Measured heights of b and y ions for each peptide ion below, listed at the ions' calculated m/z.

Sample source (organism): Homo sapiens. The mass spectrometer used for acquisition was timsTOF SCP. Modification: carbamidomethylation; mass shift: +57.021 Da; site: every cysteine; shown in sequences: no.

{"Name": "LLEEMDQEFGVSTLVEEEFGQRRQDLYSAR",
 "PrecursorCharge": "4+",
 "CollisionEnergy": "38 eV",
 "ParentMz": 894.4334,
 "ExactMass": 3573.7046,
 "mz": [356.218,485.261,609.336,616.301,859.387,942.453],
 "intensity": [928,706,523,484,595,999],
 "label": ["b3","b4","y5","b5","b7","y15 2+"]}

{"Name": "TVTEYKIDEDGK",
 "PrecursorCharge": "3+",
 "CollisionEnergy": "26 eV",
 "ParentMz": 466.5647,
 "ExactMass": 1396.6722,
 "mz": [302.171,338.661,448.204,484.240,540.266,548.761,563.231,599.285,648.820,676.315,804.410,967.473,1096.516],
 "intensity": [768,589,577,935,679,685,659,999,800,704,192,525,474],
 "label": ["b3","y6 2+","y4","y8 2+","b9 2+","y9 2+","y5","y10 2+","y11 2+","y6","y7","y8","y9"]}

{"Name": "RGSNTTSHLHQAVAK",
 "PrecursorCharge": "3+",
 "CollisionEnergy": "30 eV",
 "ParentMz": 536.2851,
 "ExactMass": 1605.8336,
 "mz": [452.262,610.300,617.300,645.819,653.373,695.353,704.332,841.391,954.475],
 "intensity": [500,740,836,999,706,921,990,775,500],
 "label": ["y8 2+","b11 2+","b6","b12 2+","y6","b13 2+","b7","b8","b9"]}

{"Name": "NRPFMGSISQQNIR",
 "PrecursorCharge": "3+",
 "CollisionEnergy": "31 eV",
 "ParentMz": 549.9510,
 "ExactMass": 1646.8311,
 "mz": [271.151,352.171,373.201,395.687,402.246,429.743,452.229,495.745,515.273,530.305,646.313,658.363,703.334,745.395,767.401,790.366,858.479,903.451,945.511,990.483,1002.533,1118.541],
 "intensity": [182,179,232,196,224,290,36,196,237,475,260,200,282,999,151,609,172,165,122,129,108,139],
 "label": ["b2","b6 2+","y6 2+","b7 2+","y3","y7 2+","b8 2+","b9 2+","b4","y4","b5","y5","b6","y6","y13 2+","b7","y7","b8","y8","b9","y9","b10"]}

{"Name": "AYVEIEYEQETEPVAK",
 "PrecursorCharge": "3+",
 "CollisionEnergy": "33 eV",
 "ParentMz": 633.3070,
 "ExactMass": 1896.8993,
 "mz": [235.108,334.176,414.271,451.235,463.219,543.314,576.303,644.361,661.809,705.345,773.404,901.463,997.451,1030.505],
 "intensity": [519,765,726,999,539,409,661,804,694,694,376,474,279,260],
 "label": ["b2","b3","y4","y8 2+","b4","y5","b5","y6","y11 2+","b6","y7","y8","b8","y9"]}

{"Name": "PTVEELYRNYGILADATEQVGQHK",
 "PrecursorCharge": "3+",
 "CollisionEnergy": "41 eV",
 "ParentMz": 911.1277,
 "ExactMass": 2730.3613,
 "mz": [284.172,427.219,463.738,469.252,499.257,551.780,556.261,556.770,568.320,592.289,633.312,648.831,661.822,669.345,696.379,718.364,774.906,810.425,815.415,825.421,832.409,867.938,903.457,926.469,950.487,997.506,1032.019,1088.561,1112.533,1160.576,1183.570,1322.638,1435.722],
 "intensity": [582,347,711,635,640,582,558,306,500,999,494,617,376,323,388,570,922,517,276,540,435,505,488,441,740,435,129,540,447,464,488,323,141],
 "label": ["y2","b4","y8 2+","y4","y9 2+","b9 2+","b5","y10 2+","y5","y11 2+","b10 2+","y12 2+","b11 2+","b6","y6","b12 2+","b13 2+","b14 2+","y15 2+","y7","b7","b15 2+","b16 2+","y8","y17 2+","y9","y18 2+","y19 2+","y10","b21 2+","y11","b11","b12"]}

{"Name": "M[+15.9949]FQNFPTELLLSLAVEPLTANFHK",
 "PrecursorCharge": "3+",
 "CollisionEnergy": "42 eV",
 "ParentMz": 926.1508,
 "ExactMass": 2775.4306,
 "mz": [295.111,528.777,537.213,616.320,684.281,717.368,830.452,927.505,1056.547,1155.616,1226.653,1237.592],
 "intensity": [554,999,664,342,277,284,193,561,245,380,419,187],
 "label": ["b2","y9 2+","b4","y5","b5","y6","y7","y8","y9","y10","y11","b10"]}

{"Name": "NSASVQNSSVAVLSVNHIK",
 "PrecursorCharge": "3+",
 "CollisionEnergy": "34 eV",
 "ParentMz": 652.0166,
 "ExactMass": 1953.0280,
 "mz": [260.197,273.119,349.203,360.151,397.256,405.745,459.220,490.798,511.299,587.278,610.367,627.364,684.386,697.399,701.321,748.415,797.949,810.483,841.465,875.385,876.984,909.552,920.500,974.454,980.589,1045.491,1079.657,1144.559,1166.689],
 "intensity": [705,416,619,406,320,502,745,852,355,923,669,132,325,852,355,583,533,684,999,421,350,467,679,157,360,122,355,289,228],
 "label": ["y2","b3","y6 2+","b4","y3","y7 2+","b5","y9 2+","y4","b6","y5","y12 2+","y13 2+","y6","b7","y14 2+","y15 2+","y7","y16 2+","b9","y17 2+","y8","y18 2+","b10","y9","b11","y10","b12","y11"]}

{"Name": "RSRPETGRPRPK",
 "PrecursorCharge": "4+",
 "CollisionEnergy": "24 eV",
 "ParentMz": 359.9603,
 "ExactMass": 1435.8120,
 "mz": [244.140,327.214,364.196,392.707,400.267,406.248,470.757,497.319,519.284,597.334,727.385],
 "intensity": [921,968,999,751,713,666,759,782,914,488,457],
 "label": ["b2","y5 2+","b6 2+","b7 2+","y3","y7 2+","b8 2+","y4","b9 2+","b10 2+","b6"]}

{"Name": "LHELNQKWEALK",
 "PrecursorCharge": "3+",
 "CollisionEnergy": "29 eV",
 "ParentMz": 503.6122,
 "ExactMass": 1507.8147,
 "mz": [251.150,260.197,304.164,331.234,380.193,387.729,432.240,460.277,493.277,525.280,565.322,607.320,625.320,629.843,646.356,698.373,735.378,774.451,863.473],
 "intensity": [547,631,745,999,532,542,860,591,497,477,924,522,497,969,234,517,244,497,388],
 "label": ["b2","y2","b5 2+","y3","b3","y6 2+","b7 2+","y4","b4","b8 2+","y9 2+","b5","b10 2+","y10 2+","y5","y11 2+","b6","y6","b7"]}

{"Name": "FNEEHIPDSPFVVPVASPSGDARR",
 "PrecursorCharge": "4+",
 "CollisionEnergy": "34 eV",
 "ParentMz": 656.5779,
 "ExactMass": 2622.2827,
 "mz": [262.119,379.699,391.161,402.257,423.215,434.203,458.733,508.268,535.233,556.794,583.759,606.328,655.862,657.263,657.293,661.338,729.397,758.390,770.347,777.923,821.439,845.422,916.460,927.479,982.427,1015.528,1069.458],
 "intensity": [135,85,142,122,247,193,149,189,182,999,234,117,302,347,158,67,142,65,259,324,131,128,58,133,97,140,101],
 "label": ["b2","y7 2+","b3","y3","y8 2+","b7 2+","y9 2+","y10 2+","b9 2+","y11 2+","b10 2+","y12 2+","y13 2+","b5","b11 2+","y6","y14 2+","y7","b6","y15 2+","y16 2+","y8","y9","y18 2+","b8","y10","b9"]}

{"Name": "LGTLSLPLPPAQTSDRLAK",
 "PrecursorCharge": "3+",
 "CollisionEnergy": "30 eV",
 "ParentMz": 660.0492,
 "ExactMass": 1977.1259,
 "mz": [272.160,385.245,472.277,487.335,543.799,585.361,592.325,602.362,682.413,689.394,697.394,753.936,790.442,797.452,853.994,918.500,933.028,1086.590],
 "intensity": [478,267,403,219,263,324,675,202,202,272,999,390,543,263,469,219,513,276],
 "label": ["b3","b4","b5","y4","y10 2+","b6","y11 2+","y5","b7","y6","y13 2+","y14 2+","y7","y15 2+","y16 2+","y8","y18 2+","y10"]}

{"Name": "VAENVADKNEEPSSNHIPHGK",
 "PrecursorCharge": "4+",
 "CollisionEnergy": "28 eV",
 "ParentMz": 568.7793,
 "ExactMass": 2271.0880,
 "mz": [414.198,438.246,513.267,535.759,537.278,551.330,601.799,699.331,844.903,880.422],
 "intensity": [256,563,384,507,973,599,999,579,108,512],
 "label": ["b4","y4","b5","b10 2+","y10 2+","y5","y11 2+","b7","y15 2+","y16 2+"]}

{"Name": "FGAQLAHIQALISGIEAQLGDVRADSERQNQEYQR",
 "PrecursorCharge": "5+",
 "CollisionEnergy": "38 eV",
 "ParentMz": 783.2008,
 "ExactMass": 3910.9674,
 "mz": [483.761,517.277,519.280,561.276,575.822,588.314,669.313,704.391,725.373,760.933,762.345,837.385,838.457,965.444,975.954,1037.553,1150.637,1263.721,1537.766],
 "intensity": [539,333,999,381,388,157,715,605,321,54,551,254,333,442,400,357,182,170,54],
 "label": ["b9 2+","b5","b10 2+","y8 2+","b11 2+","b6","y10 2+","b14 2+","b7","b15 2+","y12 2+","y6","b8","y7","y16 2+","b10","b11","b12","y27 2+"]}